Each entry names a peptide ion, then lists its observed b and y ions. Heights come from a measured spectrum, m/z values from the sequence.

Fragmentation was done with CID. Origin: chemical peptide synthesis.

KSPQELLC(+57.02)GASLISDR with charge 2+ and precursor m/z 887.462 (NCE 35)
```text
377.178, 0.12 [y_3]
490.262, 0.08 [y_4]
570.288, 0.02 [b_5]
603.346, 0.07 [y_5]
667.343, 0.01 [y_12^2]
683.372, 0.04 [b_6]
690.378, 0.18 [y_6]
731.372, 0.02 [y_13^2]
742.893, 0.01 [b_14^2]
761.415, 0.08 [y_7]
779.898, 1.00 [y_14^2]
796.456, 0.10 [b_7]
800.406, 0.01 [b_15^2]
818.437, 0.38 [y_8]
823.414, 0.21 [y_15^2]
956.487, 0.08 [b_8]
978.467, 0.63 [y_9]
1013.508, 0.02 [b_9]
1084.546, 0.06 [b_10]
1091.551, 0.49 [y_10]
1171.578, 0.03 [b_11]
1204.635, 0.32 [y_11]
1284.662, 0.04 [b_12]
1333.678, 0.22 [y_12]
1397.746, 0.08 [b_13]
1461.737, 0.04 [y_13]
1558.789, 0.15 [y_14]
1599.805, 0.10 [b_15]
1645.821, 0.05 [y_15]
```

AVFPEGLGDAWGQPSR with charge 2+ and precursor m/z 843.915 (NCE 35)
```text
318.181, 0.01 [b_3]
359.204, 0.13 [y_3]
487.262, 0.02 [y_4]
544.284, 0.14 [y_5]
601.298, 0.02 [b_6]
685.328, 1.00 [y_13^2]
714.382, 0.11 [b_7]
730.363, 0.08 [y_6]
758.863, 0.58 [y_14^2]
771.404, 0.02 [b_8]
801.400, 0.05 [y_7]
886.430, 0.02 [b_9]
916.427, 0.04 [y_8]
957.468, 0.05 [b_10]
973.449, 0.16 [y_9]
1086.533, 0.03 [y_10]
1143.554, 0.16 [y_11]
1200.568, 0.03 [b_12]
1272.597, 0.02 [y_12]
1328.627, 0.19 [b_13]
1369.650, 0.14 [y_13]
1512.712, 0.01 [b_15]
```

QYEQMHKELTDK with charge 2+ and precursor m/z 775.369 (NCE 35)
```text
262.140, 0.03 [y_2]
363.187, 0.10 [y_3]
476.271, 0.13 [y_4]
565.287, 0.07 [y_9^2]
594.279, 0.07 [b_9^2]
605.314, 0.13 [y_5]
629.808, 0.07 [y_10^2]
680.271, 0.07 [b_5]
702.317, 1.00 [b_11^2]
711.340, 0.37 [y_11^2]
733.409, 0.37 [y_6]
870.468, 0.13 [y_7]
945.425, 0.07 [b_7]
1074.467, 0.07 [b_8]
1187.551, 0.07 [b_9]
1288.599, 0.03 [b_10]
1403.626, 0.07 [b_11]
```

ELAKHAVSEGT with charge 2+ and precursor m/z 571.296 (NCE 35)
```text
177.087, 0.04 [y_2]
243.134, 0.07 [b_2]
306.130, 0.03 [y_3]
314.171, 0.03 [b_3]
375.219, 0.35 [b_7^2]
393.162, 0.25 [y_4]
414.714, 0.03 [y_8^2]
418.735, 0.06 [b_8^2]
442.266, 0.11 [b_4]
450.233, 0.18 [y_9^2]
483.256, 0.50 [b_9^2]
492.230, 0.22 [y_5]
506.775, 0.29 [y_10^2]
511.767, 1.00 [b_10^2]
579.325, 0.03 [b_5]
650.362, 0.17 [b_6]
700.326, 0.19 [y_7]
749.430, 0.64 [b_7]
828.421, 0.12 [y_8]
836.462, 0.14 [b_8]
899.458, 0.18 [y_9]
965.505, 0.06 [b_9]
1012.542, 0.08 [y_10]
1022.527, 0.04 [b_10]
```